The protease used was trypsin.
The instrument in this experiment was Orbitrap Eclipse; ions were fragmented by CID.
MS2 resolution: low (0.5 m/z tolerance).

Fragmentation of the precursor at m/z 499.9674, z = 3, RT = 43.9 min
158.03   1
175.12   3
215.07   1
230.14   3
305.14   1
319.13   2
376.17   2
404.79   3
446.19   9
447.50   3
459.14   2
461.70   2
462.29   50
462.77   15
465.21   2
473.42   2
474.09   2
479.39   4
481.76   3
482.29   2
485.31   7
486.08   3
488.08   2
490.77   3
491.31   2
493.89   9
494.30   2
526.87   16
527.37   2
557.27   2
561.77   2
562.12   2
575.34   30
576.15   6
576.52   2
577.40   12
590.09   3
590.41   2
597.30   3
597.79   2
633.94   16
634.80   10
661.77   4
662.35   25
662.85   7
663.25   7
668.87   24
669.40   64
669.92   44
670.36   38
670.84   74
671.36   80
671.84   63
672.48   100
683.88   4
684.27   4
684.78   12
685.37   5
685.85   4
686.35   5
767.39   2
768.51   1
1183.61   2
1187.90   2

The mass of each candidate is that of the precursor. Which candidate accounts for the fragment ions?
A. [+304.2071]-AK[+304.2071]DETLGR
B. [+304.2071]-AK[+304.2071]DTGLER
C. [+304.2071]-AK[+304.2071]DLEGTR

The answer is [+304.2071]-AK[+304.2071]DETLGR, option A.

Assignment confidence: secure, 99%
Marked peaks: y_1 175.12 | b_2 2+ 404.79 | y_4 446.19 | b_3 2+ 462.29 | p-H2O 3+ 493.89 | b_4 2+ 526.87 | y_5-H2O 557.27 | y_7 2+ 561.77 | y_5 575.34 | y_5 isotope 576.15 | b_5 2+ 577.40 | b_6 2+ 633.94 | b_7 2+ 662.35